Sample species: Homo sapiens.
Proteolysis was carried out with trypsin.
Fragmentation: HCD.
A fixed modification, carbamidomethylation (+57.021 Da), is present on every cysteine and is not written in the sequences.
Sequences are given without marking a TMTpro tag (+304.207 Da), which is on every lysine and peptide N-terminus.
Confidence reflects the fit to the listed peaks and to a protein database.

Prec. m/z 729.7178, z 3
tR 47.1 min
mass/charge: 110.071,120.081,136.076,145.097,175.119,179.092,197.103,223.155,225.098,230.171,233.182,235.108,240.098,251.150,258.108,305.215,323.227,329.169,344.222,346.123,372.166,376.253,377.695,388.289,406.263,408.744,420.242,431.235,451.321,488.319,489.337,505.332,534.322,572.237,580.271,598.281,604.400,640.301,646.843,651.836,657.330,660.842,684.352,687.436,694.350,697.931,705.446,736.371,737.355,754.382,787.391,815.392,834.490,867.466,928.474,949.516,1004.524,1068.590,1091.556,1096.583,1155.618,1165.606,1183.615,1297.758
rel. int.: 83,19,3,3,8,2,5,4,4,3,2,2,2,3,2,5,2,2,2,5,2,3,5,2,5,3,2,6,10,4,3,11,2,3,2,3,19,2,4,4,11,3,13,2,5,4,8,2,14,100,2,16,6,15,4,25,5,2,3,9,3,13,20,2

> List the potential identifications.
#1 TVVTEDFSHLPPEQQR: almost certain, 99%

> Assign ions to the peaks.
110.071 imm. H, 120.081 imm. F, 175.119 y1, 197.103 internal SH-CO, 223.155 internal HL-CO, 225.098 internal SH, 235.108 internal FS, 240.098 internal EQ-H2O, 251.150 internal HL, 258.108 internal EQ, 305.215 intact tag, 329.169 y5 2+, 346.123 internal TED, 372.166 internal FSH, 377.695 y6 2+, 406.263 b1, 431.235 y3, 505.332 b2, 580.271 internal PPEQQ, 604.400 b3, 640.301 y5-NH3, 651.836 b9-H2O 2+, 657.330 y5, 660.842 b9 2+, 687.436 b4-H2O, 705.446 b4, 736.371 y6-H2O, 737.355 y6-NH3, 754.382 y6, 834.490 b5, 867.466 y7, 949.516 b6, 1004.524 y8, 1068.590 a7, 1091.556 y9, 1096.583 b7, 1155.618 a8, 1165.606 b8-H2O, 1183.615 b8

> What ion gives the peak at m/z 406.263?
m/z 406.263 is identified as b1, representing the first residue (T), charge 1+.

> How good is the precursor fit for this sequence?
That is an error of +1.1 ppm, since the calculated m/z is 729.7170.

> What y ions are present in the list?
y1, y3, y5, y6, y7, y8 and y9.